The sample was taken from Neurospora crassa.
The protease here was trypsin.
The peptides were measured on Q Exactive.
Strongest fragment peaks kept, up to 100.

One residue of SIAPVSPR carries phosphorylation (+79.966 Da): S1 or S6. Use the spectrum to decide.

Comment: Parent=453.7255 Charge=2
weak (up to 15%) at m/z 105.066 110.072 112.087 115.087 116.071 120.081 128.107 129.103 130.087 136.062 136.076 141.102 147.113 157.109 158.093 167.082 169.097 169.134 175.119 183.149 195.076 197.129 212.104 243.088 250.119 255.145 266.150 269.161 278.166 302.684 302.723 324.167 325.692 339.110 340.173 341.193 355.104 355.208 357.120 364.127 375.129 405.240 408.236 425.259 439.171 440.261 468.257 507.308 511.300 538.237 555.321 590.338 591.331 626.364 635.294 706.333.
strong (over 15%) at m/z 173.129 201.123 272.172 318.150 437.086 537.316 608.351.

Putting the modification on S6 matches b_2 at 201.123, y_5++ at 318.150 and y_5 at 635.294; putting it on S1 does not. The location is S6: SIAPVS[Phospho]PR.

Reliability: high, 99%
Identified fragments: [(175.119, "y_1"), (272.172, "y_2"), (439.171, "y_3"), (538.237, "y_4"), (635.294, "y_5"), (318.150, "y_5++"), (706.333, "y_6"), (201.123, "b_2"), (157.109, "y_1-H2O"), (158.093, "y_1-NH3"), (255.145, "y_2-NH3"), (341.193, "y_3-H3PO4"), (440.261, "y_4-H3PO4"), (537.316, "y_5-H3PO4"), (269.161, "y_5-H3PO4++"), (608.351, "y_6-H3PO4"), (173.129, "a_2"), (141.102, "AP-CO internal"), (169.097, "AP internal"), (169.134, "PV-CO internal"), (197.129, "PV internal"), (364.127, "PVS[Phospho] internal"), (112.087, "R-NH3 immonium")]